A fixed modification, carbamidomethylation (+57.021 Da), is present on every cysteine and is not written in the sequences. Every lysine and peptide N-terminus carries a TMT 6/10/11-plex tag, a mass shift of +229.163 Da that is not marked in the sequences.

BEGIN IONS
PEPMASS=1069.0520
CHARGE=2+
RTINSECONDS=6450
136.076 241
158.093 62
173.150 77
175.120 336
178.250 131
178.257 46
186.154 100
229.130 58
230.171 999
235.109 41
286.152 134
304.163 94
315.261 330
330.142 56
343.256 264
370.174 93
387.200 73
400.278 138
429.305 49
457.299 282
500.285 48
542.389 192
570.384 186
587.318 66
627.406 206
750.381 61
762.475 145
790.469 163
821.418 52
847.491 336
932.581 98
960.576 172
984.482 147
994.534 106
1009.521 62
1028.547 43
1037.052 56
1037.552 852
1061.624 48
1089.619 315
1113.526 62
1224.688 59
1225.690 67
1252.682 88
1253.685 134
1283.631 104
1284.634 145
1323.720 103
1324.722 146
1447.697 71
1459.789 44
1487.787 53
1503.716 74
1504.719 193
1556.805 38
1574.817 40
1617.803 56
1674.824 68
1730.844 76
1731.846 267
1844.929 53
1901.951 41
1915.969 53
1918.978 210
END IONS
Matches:
  IGGLGYGIEYAYSIM[Oxidation]ER (99%)
Theoretical neutral mass: 2136.0764 Da
Error: +6.1 ppm
Matched intensity: 69%
Termini: one end was not made by the enzyme
Order not shown by the fragments: Y12-M15
Ion assignments:
136.076: immonium Y
158.093: y1-NH3
175.120: y1
230.171: cleaved tag
286.152: y2-H2O
304.163: y2
315.261: a1
343.256: b1
387.200: y3-CH4SO
400.278: b2
429.305: a3
457.299: b3
500.285: y4-CH4SO
542.389: a4
570.384: b4
587.318: y5-CH4SO
627.406: b5
750.381: y6-CH4SO
762.475: a6
790.469: b6
821.418: y7-CH4SO
847.491: b7
932.581: a8
960.576: b8
984.482: y8-CH4SO
1037.052: precursor-CH4SO^2
1061.624: a9
1089.619: b9
1113.526: y9-CH4SO
1224.688: a10
1225.690: a10 M+1
1252.682: b10
1253.685: b10 M+1
1283.631: y11-CH4SO
1284.634: y11-CH4SO M+1
1323.720: b11
1324.722: b11 M+1
1503.716: y13-CH4SO
1730.844: y16-CH4SO

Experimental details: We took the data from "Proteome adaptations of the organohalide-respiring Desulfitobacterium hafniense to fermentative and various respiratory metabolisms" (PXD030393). The sample comes from Desulfitobacterium hafniense DCB-2. Conditions of this sample: strain: DCB-2; material: cells; extract: OFF-Gel peptide fraction; fraction: 02. Digestion of the proteins employed trypsin. Instrument and fragmentation method: Orbitrap Fusion Lumos, HCD.